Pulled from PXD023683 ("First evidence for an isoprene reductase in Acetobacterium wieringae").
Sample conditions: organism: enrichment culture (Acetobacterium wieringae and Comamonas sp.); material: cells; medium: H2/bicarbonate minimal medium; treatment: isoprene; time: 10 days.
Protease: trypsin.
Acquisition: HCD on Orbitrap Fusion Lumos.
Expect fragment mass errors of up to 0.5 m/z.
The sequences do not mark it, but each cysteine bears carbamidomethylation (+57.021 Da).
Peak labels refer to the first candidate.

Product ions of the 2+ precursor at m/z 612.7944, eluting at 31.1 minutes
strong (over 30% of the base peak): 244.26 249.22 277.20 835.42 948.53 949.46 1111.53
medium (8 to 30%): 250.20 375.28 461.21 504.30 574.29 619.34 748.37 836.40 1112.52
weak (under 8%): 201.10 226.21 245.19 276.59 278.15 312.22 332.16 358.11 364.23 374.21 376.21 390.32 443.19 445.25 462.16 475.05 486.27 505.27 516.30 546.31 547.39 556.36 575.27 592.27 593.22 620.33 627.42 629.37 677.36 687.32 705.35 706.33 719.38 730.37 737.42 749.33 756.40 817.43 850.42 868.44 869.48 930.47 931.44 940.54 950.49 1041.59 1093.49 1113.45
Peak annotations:
244.26 y2
375.28 y3
504.30 y4
619.34 y5
748.37 y6
835.42 y7
948.53 y8
1111.53 y9
556.36 y9++
277.20 b2
390.32 b3
850.42 b7
226.21 y2-H2O
486.27 y4-H2O
730.37 y6-H2O
817.43 y7-H2O
930.47 y8-H2O
249.22 a2
505.27 y4 13C
620.33 y5 13C
749.33 y6 13C
836.40 y7 13C
949.46 y8 13C
1112.52 y9 13C
Potential peptides:
1. IYLSEDEMPK [confident, 99%]
Modified residues: none | Elemental formula: C54H85N11O19S | Monoisotopic mass: 1223.5744 Da | Precursor error: -0.1 ppm | Matched intensity: 81% | Bond coverage: 8 of 9 | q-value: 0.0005 | Measured neutral mass: 1223.574 Da